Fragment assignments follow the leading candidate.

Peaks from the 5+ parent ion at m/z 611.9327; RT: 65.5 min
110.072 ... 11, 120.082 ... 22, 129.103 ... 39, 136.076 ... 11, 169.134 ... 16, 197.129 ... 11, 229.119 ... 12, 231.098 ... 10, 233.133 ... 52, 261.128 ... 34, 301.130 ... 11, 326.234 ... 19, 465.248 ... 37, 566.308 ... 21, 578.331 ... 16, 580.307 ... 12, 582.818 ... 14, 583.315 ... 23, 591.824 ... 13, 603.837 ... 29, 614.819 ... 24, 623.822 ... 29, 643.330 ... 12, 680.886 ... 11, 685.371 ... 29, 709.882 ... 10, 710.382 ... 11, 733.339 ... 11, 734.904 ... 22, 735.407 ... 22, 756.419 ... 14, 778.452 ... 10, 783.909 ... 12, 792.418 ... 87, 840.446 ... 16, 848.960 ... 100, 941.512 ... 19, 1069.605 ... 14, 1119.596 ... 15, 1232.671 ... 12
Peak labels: 110.07 is immonium H, 120.08 is immonium F, 136.08 is immonium Y, 197.13 is b2-CH4SO, 229.12 is internal ID, 231.10 is internal TE, 233.13 is a2, 261.13 is b2, 301.13 is internal YH, 465.25 is y4, 566.31 is y14³⁺, 578.33 is y5, 580.31 is b10²⁺, 603.84 is y10²⁺, 614.82 is b11-H2O²⁺, 623.82 is b11²⁺, 685.37 is y11²⁺, 733.34 is b6, 734.90 is y12²⁺, 735.41 is y12²⁺ 13C, 778.45 is y7, 783.91 is y13-NH3²⁺, 792.42 is y13²⁺, 840.45 is y14-NH3²⁺, 848.96 is y14²⁺, 941.51 is y8, 1069.61 is y9
Possible sequences:
  M[Oxidation]LTELEKALNSIIDVYHKYSLIKGNF, probability 99%
Modified residues: oxidation on M1
Chemical formula: C140H223N33O41S
Monoisotopic mass: 3054.6100 Da
Precursor mass error: +5.6 ppm
Protein match: Protein S100-A8 (S100A8, P05109)
Organism: Homo sapiens
Measured neutral mass: 3054.627 Da
Residues whose order the peaks leave open: M1-L2, T3-E6, K7-N10, S20-L21, K23-F26

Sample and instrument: Organism(s): Homo sapiens. Fragmentation method: HCD.